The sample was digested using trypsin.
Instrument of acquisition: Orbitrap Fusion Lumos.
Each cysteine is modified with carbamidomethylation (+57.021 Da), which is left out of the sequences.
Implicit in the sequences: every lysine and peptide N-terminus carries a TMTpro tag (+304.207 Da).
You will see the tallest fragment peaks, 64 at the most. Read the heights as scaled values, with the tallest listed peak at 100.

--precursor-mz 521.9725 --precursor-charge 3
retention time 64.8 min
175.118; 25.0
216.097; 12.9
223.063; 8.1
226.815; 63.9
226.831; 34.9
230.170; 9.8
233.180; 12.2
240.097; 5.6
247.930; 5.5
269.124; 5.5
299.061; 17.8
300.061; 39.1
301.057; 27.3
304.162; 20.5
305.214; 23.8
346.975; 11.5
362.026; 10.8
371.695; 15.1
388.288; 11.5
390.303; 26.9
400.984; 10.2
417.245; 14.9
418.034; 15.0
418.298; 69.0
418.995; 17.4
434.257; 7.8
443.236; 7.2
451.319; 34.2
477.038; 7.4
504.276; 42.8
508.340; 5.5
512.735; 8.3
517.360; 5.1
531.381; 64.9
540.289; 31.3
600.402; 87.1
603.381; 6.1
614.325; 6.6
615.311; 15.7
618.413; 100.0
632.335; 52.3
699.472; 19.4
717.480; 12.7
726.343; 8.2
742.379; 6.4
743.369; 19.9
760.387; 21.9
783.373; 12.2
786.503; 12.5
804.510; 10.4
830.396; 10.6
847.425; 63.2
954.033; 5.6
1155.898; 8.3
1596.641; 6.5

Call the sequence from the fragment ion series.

The precursor is at m/z 521.9725, its charge is 3+, and its neutral mass is 1562.896 Da.

y ladder (C-terminus first), start = water + proton (19.018):
y1 175.118: +156.100 = R
y2 304.162: +129.044 = E
y3 417.245: +113.083 = L/I
y4 504.276: +87.031 = S
y5 632.335: +128.059 = Q
y6 760.387: +128.052 = Q
y7 847.425: +87.038 = S
From the final y ion to the full peptide (MH+): 716.48 = an unassigned stretch

b ions in order from the N-terminus, measured from a proton (1.007):
b1 418.298: +417.291 = L/I with the terminal +304.21
b2 531.381: +113.083 = L/I
b3 618.413: +87.032 = S
b4 717.480: +99.067 = V
b5 804.510: +87.030 = S

The sequence assigned to this spectrum is ILSVSQQSLER, and its computed mass is 1562.895 Da. The mass differences alone cannot distinguish L from I.

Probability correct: 0.99
Fragment annotation:
618.41	b3
600.40	b3-H2O
418.30	b1
531.38	b2
847.43	y7
632.34	y5
504.28	y4
390.30	a1
175.12	y1
305.21	whole tag
760.39	y6
304.16	y2
743.37	y6-NH3
699.47	b4-H2O
615.31	y5-NH3
371.70	y6-H2O++
417.25	y3
216.10	int(SQ)
717.48	b4
786.50	b5-H2O
830.40	y7-NH3
804.51	b5
614.33	y5-H2O
742.38	y6-H2O